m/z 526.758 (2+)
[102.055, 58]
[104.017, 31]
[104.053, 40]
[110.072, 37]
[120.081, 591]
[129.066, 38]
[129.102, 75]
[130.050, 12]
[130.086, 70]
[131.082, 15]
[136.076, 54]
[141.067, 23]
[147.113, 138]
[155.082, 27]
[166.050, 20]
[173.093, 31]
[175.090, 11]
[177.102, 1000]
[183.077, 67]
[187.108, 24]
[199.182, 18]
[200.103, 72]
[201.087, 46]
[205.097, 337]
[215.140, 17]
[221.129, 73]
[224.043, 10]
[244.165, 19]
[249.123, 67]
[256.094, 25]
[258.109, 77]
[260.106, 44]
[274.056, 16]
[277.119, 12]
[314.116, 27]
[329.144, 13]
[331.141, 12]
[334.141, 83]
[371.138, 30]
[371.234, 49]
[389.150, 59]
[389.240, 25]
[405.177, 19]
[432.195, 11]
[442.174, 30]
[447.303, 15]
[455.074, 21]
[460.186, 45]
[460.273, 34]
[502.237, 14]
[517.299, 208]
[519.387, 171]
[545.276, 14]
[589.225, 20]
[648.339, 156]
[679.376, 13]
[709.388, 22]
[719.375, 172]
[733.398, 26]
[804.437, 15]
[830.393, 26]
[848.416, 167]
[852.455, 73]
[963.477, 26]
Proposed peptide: GFEAMGAEIK
How sure: 0.99
PTMs: none | Chemical formula: C46H73N11O15S | Monoisotopic mass: 1051.5008 Da | Intensity explained: 76% | Bond coverage: 7 of 9 | Protein's organism: Bacillus subtilis | Observed mass: 1051.501 Da | Order not fixed by the main ion series: G1-F2, E8-I9
Fragment ions: 177.102 is a2 | 120.081 is imm F | 205.097 is b2 | 517.299 is y5 | 719.375 is y7 | 848.416 is y8 | 648.339 is y6 | 147.113 is y1 | 334.141 is b3 | 258.109 is int GAE | 129.102 is y1-H2O | 130.086 is y1-NH3 | 249.123 is int FE-CO | 183.077 is int EA-H2O | 389.150 is int EAMG | 102.055 is imm E | 201.087 is int EA | 260.106 is int AMG | 104.053 is imm M | 129.066 is int GA | 460.273 is y4 | 173.093 is int EA-CO | 389.240 is y3 | 405.177 is b4 | 331.141 is int AMGA | 277.119 is int FE

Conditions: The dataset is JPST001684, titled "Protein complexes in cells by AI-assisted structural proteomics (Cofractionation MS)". The sample derives from Bacillus subtilis subsp. subtilis str. 168. Sample details: strain: 168. Proteins were subjected to digestion with trypsin. Run on Q Exactive.